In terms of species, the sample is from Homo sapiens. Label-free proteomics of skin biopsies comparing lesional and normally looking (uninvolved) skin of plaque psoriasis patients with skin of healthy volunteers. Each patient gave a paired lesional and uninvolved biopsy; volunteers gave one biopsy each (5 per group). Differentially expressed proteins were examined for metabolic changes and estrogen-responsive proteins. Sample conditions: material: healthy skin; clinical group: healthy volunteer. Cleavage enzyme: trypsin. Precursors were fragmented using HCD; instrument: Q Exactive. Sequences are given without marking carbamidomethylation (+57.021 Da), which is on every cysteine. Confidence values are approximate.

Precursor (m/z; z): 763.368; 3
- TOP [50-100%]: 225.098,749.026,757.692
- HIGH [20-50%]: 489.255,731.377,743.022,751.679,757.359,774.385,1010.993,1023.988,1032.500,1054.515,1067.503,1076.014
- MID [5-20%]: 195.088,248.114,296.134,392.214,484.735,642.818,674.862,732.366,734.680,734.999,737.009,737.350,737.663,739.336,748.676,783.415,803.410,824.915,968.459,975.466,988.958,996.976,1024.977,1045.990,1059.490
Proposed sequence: HSASQEGQDTIR[Deamidated]GHPGPSRGGR (prob. 0.40); alternatively other (prob. 0.60)
Observed mass: 2287.082 Da
What each peak is:
int GH	195.088
b2	225.098
b3	296.134
y8++	392.214
y10++	489.255
y13++	674.862
parent-H2O+++	757.359
parent-NH3+++	757.692
y8	783.415
y16++	824.915
y19++	996.976
y20-NH3++	1023.988
y20++	1032.500
y21-NH3++	1067.503
y21++	1076.014